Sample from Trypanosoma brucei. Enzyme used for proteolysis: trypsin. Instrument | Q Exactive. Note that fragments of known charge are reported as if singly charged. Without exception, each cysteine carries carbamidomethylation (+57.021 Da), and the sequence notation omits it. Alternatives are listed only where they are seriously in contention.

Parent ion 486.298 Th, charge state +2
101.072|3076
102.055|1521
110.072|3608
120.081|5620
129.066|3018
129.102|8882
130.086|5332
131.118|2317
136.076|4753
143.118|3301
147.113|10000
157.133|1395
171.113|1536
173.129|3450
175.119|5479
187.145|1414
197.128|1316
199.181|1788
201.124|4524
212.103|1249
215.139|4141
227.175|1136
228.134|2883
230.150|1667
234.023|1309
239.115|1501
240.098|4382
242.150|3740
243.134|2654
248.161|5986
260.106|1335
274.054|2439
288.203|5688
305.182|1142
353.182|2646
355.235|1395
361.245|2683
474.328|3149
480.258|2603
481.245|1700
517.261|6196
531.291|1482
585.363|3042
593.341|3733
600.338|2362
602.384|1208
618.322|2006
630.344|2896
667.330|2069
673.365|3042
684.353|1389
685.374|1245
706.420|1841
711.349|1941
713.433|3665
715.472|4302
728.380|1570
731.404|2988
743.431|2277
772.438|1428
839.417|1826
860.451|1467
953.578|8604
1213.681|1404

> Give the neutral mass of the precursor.
By the relation M = (m/z − 1.00728) × 2, M is 970.581 Da.

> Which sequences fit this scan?
QQLQLLTK
Match probability: 99%

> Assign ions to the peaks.
a1	101.072
y1-H2O	129.102
y1-NH3	130.086
y1	147.113
y2-H2O	230.150
b2-H2O	239.115
b2-NH3	240.098
y2	248.161
b3-NH3	353.182
LQL internal	355.235
y3	361.245
y4	474.328
b4-H2O	480.258
b4-NH3	481.245
y5-NH3	585.363
b5-H2O	593.341
y5	602.384
b6-H2O	706.420
y6	715.472

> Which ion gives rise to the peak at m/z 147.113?
m/z 147.113 is y1: the last residue (K), charge 1+.

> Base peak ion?
m/z 147.113 represents y1, namely the last residue (K), charge 1+.